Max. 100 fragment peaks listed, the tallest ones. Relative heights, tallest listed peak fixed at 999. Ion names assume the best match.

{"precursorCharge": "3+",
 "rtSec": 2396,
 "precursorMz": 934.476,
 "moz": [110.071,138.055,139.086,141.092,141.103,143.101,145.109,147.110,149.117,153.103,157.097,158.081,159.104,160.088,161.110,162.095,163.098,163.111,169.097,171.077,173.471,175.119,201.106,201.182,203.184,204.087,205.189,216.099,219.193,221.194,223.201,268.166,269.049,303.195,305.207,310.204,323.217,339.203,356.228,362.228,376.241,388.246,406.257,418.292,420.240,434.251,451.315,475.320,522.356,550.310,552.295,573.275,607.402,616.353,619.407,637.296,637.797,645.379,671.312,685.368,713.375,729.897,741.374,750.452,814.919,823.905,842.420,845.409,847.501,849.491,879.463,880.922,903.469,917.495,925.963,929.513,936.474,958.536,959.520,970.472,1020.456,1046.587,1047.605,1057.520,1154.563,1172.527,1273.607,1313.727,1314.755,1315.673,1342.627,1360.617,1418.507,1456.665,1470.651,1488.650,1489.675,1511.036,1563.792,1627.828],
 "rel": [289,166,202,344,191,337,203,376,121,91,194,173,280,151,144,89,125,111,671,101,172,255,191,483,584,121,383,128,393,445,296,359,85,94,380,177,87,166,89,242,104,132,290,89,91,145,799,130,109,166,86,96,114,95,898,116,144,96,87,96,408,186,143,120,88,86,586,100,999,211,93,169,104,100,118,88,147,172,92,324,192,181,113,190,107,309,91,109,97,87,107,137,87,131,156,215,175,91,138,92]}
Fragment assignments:
451.315  y1
522.356  y2
619.407  y3
310.204  y3²⁺
750.452  y4
847.501  y5
1046.587  y7
406.257  b1
550.310  b3
713.375  b4
842.420  b5
970.472  b6
1057.520  b7
1172.527  b8
1273.607  b9
1360.617  b10
1488.650  b11
958.536  y6-NH3
1342.627  b10-H2O
1470.651  b11-H2O
268.166  internal PAV
339.203  internal PAVA
Proposed peptide: (+304.21)-TSGYEQSDTSQPAVAQPMPAK(+304.21) [99%]
Modifications: an iTRAQ 8-plex tag on the N-terminus and an iTRAQ 8-plex tag on K21
Molecular formula: C106[13C]14H193N31[15N]2O41S
Theoretical neutral mass: 2800.4163 Da
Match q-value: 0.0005
Precursor neutral mass: 2800.406 Da
Residues whose order the peaks leave open: S2-G3, P12-V14, A15-Q16

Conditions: Source species: Sus scrofa domesticus. Recorded for this sample: run type: fraction series; strain: Duroc x Landrace x Large White crossbred; material: longissimus dorsi skeletal muscle; multiplexed diets: control (1.31% lysine), lysine deficiency (0.83% lysine), lysine rescue, pooled reference; fraction: 10. The proteins were cleaved with trypsin. Tandem mass spectra were obtained on Orbitrap Fusion by means of HCD fragmentation.